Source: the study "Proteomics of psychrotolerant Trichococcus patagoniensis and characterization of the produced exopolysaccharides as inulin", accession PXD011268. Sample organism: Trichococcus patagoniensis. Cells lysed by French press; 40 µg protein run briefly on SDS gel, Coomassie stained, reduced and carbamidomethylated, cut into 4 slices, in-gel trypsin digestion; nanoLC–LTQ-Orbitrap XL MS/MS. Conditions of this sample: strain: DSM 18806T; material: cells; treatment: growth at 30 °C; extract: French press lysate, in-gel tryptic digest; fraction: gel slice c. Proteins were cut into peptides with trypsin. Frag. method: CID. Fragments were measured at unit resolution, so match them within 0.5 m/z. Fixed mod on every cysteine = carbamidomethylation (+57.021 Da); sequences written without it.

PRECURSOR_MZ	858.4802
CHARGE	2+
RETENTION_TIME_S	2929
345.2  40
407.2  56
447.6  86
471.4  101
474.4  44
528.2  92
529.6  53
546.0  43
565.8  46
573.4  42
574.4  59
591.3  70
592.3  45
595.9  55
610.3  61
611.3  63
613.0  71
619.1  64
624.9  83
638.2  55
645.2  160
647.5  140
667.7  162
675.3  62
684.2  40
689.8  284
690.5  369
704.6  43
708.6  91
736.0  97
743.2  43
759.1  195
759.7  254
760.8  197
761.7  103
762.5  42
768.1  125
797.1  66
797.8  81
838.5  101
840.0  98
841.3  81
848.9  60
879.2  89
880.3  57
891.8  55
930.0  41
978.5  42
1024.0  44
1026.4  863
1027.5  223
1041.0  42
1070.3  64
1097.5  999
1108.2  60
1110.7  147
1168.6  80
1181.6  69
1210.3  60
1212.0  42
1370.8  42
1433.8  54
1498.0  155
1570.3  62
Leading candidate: VVFCIAPAVLDEAIAK (confident, 99%)
Modified residues: only the fixed ones; Theoretical neutral mass: 1714.9328 Da; Precursor mass error: +7.6 ppm; Explained intensity: 40%; Backbone bonds with an ion: 3 of 15; Measured neutral mass: 1714.946 Da; Order not fixed by the main ion series: V1-F3, C4-I5, P7-K16
Fragment annotation:
1097.5 → y11
1026.4 → y10
690.5 → b6
759.7 → y14++ or y7
1027.5 → y10 M+1
841.3 → y8-NH3 or b8-NH3
591.3 → a5
619.1 → b5
1370.8 → y13